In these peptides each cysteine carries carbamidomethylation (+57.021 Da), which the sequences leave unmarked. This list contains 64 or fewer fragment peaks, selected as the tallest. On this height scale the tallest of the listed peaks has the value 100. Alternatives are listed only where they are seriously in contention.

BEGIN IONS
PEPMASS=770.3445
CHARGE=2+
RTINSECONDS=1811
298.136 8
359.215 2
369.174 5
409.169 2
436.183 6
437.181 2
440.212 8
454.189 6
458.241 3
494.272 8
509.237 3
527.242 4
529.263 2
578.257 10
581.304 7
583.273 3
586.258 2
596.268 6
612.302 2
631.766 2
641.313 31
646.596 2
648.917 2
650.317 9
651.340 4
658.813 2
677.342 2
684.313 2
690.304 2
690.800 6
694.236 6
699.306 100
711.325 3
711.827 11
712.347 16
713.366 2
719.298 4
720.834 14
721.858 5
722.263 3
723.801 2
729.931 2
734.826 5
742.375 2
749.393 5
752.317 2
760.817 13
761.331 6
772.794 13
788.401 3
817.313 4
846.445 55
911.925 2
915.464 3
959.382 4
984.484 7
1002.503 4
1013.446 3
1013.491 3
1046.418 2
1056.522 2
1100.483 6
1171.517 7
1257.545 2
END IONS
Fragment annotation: 369.17 -> b4, 440.21 -> b5, 458.24 -> y9-H3PO4^2, 494.27 -> y4, 509.24 -> b6-H2O, 527.24 -> b6, 581.30 -> y5, 586.26 -> y11^2, 596.27 -> b7-H3PO4, 650.32 -> y13-H3PO4^2, 690.30 -> y13-H2O^2, 690.80 -> y13-NH3^2, 694.24 -> b7, 699.31 -> y13^2, 734.83 -> y14^2, 749.39 -> y7, 761.33 -> parent-H2O^2, 846.45 -> y8, 915.46 -> y9-H3PO4, 959.38 -> b10, 1002.50 -> y10-H3PO4, 1013.45 -> y9, 1046.42 -> b11, 1100.48 -> y10, 1171.52 -> y11
Assignment: AAPEASS(ph)PPASPLQH [99%]
PTMs: phosphorylation on S7; Calculated monoisotopic mass: 1538.6766 Da; Precursor error: -1.4 ppm; Explained intensity: 57%; Bond coverage: 9 of 14; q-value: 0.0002; Protein match: Protein Niban 2 (NIBAN2, Q96TA1); Residues: 686-700; Protein's organism: Homo sapiens; Precursor neutral mass: 1538.674 Da; Order not fixed by the main ion series: P3-E4, P9-A10, P12-H15

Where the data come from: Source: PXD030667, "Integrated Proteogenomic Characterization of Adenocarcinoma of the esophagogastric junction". The sample was taken from Homo sapiens. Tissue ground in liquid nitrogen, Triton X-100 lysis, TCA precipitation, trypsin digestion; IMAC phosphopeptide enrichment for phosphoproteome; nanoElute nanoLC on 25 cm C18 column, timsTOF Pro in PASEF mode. The protease here was trypsin.